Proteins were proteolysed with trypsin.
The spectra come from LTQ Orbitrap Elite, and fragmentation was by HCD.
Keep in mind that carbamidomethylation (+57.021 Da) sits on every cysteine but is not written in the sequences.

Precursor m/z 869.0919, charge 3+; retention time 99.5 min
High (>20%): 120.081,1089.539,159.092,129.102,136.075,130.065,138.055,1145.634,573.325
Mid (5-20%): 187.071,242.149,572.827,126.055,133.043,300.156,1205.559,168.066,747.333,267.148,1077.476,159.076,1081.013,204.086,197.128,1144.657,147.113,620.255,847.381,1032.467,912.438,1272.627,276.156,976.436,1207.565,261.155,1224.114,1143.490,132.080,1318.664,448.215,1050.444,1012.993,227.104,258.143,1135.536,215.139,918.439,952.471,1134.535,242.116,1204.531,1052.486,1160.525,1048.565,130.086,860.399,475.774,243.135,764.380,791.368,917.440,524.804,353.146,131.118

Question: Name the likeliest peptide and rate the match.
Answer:
* DAIQPGSINYDLLKTENLNDDEK: confident

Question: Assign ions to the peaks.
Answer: 1089.539 (y19 2+), 129.102 (y1-H2O), 136.075 (immonium Y), 187.071 (b2), 300.156 (b3), 1205.559 (y10), 1077.476 (y9), 159.076 (a2), 1081.013 (y19-NH3 2+), 147.113 (y1), 620.255 (y5), 847.381 (y7), 912.438 (y15 2+), 276.156 (y2), 976.436 (y8), 1318.664 (y11), 258.143 (y2-H2O), 242.116 (int. PGS), 130.086 (y1-NH3)

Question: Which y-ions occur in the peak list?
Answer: y1, y2, y5, y7, y8, y9, y10, y11, y15 and y19.

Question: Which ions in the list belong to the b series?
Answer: b2 and b3.